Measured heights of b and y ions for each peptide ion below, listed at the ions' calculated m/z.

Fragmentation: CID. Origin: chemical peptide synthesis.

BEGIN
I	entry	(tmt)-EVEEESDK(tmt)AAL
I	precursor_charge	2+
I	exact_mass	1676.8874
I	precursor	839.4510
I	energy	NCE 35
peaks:
(359.213, 180) b_1
(458.281, 140) b_2
(587.324, 240) b_3
(631.434, 799) y_4
(660.348, 30) y_10++
(702.867, 360) b_8++
(716.366, 270) b_4
(738.385, 879) b_9++
(746.461, 60) y_5
(773.904, 999) b_10++
(833.493, 50) y_6
(845.409, 60) b_5
(932.441, 50) b_6
(962.536, 120) y_7
(1047.468, 749) b_7
(1091.578, 160) y_8
(1220.621, 120) y_9
(1319.689, 150) y_10
END

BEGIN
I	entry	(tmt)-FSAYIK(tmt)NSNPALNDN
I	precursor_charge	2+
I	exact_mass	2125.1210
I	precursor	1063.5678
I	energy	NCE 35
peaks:
(377.239, 92) b_1
(464.271, 74) b_2
(475.215, 37) y_4
(643.305, 148) y_6
(685.398, 222) b_8++
(698.371, 111) b_4
(742.419, 703) b_9++
(790.945, 92) b_10++
(811.455, 240) b_5
(826.464, 980) b_11++
(883.006, 647) b_12++
(940.028, 943) b_13++
(958.422, 314) y_9
(997.541, 999) b_14++
(1168.713, 185) b_6
(1282.756, 185) b_7
(1315.680, 55) y_10
(1369.788, 92) b_8
(1428.764, 37) y_11
(1483.831, 555) b_9
(1591.828, 19) y_12
(1651.921, 37) b_11
(1749.897, 55) y_14
END

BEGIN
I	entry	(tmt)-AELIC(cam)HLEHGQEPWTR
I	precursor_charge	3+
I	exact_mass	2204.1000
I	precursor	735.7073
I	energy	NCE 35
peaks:
(276.167, 20) y_2
(301.207, 30) b_1
(344.674, 10) y_5++
(430.250, 150) b_2
(462.246, 10) y_3
(477.257, 799) b_6++
(505.744, 370) y_8++
(533.799, 400) b_7++
(543.334, 250) b_3
(559.299, 979) y_4
(570.265, 40) y_9++
(598.321, 979) b_8++
(626.807, 80) y_10++
(656.418, 410) b_4
(666.850, 470) b_9++
(688.341, 180) y_5
(695.361, 450) b_10++
(759.390, 300) b_11++
(775.352, 100) y_12++
(816.449, 869) b_5
(823.912, 999) b_12++
(831.894, 40) y_13++
(872.438, 30) b_13++
(873.421, 869) y_7
(888.436, 50) y_14++
(952.957, 60) y_15++
(953.508, 260) b_6
(965.478, 80) b_14++
(1010.480, 709) y_8
(1016.001, 100) b_15++
(1066.592, 140) b_7
(1139.523, 420) y_9
(1195.634, 190) b_8
(1252.607, 100) y_10
(1389.715, 20) b_10
END

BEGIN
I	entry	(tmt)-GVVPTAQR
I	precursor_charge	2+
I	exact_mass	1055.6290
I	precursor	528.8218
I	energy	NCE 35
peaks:
(175.119, 230) y_1
(286.661, 60) y_5++
(287.192, 130) b_1
(303.178, 30) y_2
(336.195, 10) y_6++
(374.215, 50) y_3
(385.730, 40) y_7++
(386.260, 380) b_2
(475.262, 50) y_4
(485.328, 999) b_3
(572.315, 500) y_5
(582.381, 40) b_4
(671.383, 260) y_6
(683.429, 210) b_5
(754.466, 250) b_6
(770.452, 70) y_7
(882.525, 370) b_7
END

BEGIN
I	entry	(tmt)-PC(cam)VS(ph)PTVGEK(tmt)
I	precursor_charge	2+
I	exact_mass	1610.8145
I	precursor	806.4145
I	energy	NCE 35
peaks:
(376.276, 240) y_1
(430.258, 20) y_6++
(487.254, 80) b_2
(505.318, 30) y_2
(513.757, 20) y_7++
(562.340, 400) y_3
(563.291, 70) y_8++
(586.322, 180) b_3
(643.307, 20) y_9++
(661.408, 100) y_4
(753.320, 100) b_4
(762.456, 110) y_5
(859.509, 999) y_6
(951.421, 10) b_6
(1026.507, 110) y_7
(1050.489, 60) b_7
(1107.511, 20) b_8
(1125.575, 20) y_8
(1236.553, 80) b_9
(1285.606, 30) y_9
END

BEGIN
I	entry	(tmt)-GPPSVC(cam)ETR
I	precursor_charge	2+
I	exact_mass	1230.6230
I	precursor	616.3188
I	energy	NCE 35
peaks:
(175.119, 30) y_1
(276.167, 639) y_2
(287.192, 250) b_1
(384.244, 40) b_2
(405.209, 30) y_3
(424.700, 50) y_7++
(473.227, 180) y_8++
(565.240, 60) y_4
(568.329, 170) b_4
(664.308, 30) y_5
(667.398, 360) b_5
(751.340, 60) y_6
(827.428, 210) b_6
(848.393, 130) y_7
(945.446, 460) y_8
(956.471, 999) b_7
(1057.519, 150) b_8
END

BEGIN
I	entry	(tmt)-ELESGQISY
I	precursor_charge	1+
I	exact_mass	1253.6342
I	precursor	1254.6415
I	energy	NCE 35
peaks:
(359.213, 30) b_1
(472.297, 80) b_2
(601.339, 250) b_3
(688.371, 130) b_4
(745.393, 120) b_5
(873.452, 999) b_6
(896.436, 20) y_8
(986.536, 959) b_7
(1073.568, 500) b_8
END

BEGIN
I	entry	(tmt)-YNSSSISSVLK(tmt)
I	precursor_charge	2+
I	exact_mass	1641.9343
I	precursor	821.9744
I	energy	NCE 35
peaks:
(376.276, 859) y_1
(393.234, 280) b_1
(489.360, 679) y_2
(507.276, 310) b_2
(525.324, 20) y_8++
(568.840, 10) y_9++
(588.428, 250) y_3
(594.308, 270) b_3
(675.460, 340) y_4
(681.341, 260) b_4
(762.492, 999) y_5
(768.373, 629) b_5
(875.576, 290) y_6
(881.457, 470) b_6
(962.608, 350) y_7
(968.489, 270) b_7
(1049.640, 270) y_8
(1055.521, 240) b_8
(1136.672, 629) y_9
(1154.589, 370) b_9
(1250.715, 420) y_10
(1267.673, 490) b_10
END